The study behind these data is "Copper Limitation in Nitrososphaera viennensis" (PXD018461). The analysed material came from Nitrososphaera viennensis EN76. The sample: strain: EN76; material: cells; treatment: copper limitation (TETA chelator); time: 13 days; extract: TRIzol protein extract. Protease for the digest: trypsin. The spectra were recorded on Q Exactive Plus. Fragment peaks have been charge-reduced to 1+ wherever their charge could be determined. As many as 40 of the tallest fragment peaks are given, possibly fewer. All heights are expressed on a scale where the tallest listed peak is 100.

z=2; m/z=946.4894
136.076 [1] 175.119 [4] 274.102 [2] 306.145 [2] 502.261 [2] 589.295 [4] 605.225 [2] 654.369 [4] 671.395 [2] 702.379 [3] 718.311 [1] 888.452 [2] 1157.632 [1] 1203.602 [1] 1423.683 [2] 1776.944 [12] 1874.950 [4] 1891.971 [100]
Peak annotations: parent at 1891.971, y16 at 1776.944, y6-NH3 at 654.369, y1 at 175.119, b6 at 605.225, y6 at 671.395, b3 at 274.102, Imm-Y at 136.076, y10-NH3 at 1157.632, b7 at 718.311
Plausible peptides:
- DTGAEMLLNYLPVGSRR (probable, 90%)
PTMs: none | Molecular formula: C81H134N24O26S | Precursor error: +1.1 ppm | Bond coverage: 6 of 16 | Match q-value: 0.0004 | Observed mass: 1890.964 Da